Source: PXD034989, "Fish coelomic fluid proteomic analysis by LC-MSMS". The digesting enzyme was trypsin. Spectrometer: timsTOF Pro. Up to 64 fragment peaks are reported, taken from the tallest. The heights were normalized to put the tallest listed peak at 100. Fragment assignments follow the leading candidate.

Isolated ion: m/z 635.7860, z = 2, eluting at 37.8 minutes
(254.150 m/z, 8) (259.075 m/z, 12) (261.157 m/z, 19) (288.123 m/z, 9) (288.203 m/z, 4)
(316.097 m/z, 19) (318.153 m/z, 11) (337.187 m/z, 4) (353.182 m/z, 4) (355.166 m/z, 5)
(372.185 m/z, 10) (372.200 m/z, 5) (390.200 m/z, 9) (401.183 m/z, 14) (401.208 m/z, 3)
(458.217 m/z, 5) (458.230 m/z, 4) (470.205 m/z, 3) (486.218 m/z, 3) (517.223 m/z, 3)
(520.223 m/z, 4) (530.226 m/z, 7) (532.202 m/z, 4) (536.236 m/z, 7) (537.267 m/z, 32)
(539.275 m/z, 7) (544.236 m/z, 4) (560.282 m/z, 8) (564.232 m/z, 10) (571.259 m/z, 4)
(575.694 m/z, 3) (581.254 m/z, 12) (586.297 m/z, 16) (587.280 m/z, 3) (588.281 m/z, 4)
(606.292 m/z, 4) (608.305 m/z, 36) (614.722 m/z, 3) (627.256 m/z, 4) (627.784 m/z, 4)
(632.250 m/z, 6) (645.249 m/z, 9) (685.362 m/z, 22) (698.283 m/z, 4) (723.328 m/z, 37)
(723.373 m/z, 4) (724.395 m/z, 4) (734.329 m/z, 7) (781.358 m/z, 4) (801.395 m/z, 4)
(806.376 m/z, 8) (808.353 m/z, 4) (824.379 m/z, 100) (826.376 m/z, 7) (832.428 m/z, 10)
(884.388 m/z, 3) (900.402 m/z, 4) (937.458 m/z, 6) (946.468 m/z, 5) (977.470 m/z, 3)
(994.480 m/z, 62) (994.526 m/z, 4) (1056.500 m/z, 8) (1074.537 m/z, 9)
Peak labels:
259.075	b2-H2O
261.157	y2
316.097	b3-H2O
372.185	y3-H2O
390.200	y3
530.226	b5-H2O
537.267	y4
571.259	y10++
608.305	y5
645.249	b6-H2O
723.328	y6
806.376	y7-H2O
824.379	y7
937.458	y8
977.470	y9-NH3
994.480	y9
Candidates:
- EM(ox)GITDAFENK: confident
Mods: oxidation on M2
Chemical formula: C53H83N13O21S
Error: +2.1 ppm
Explained intensity: 56%
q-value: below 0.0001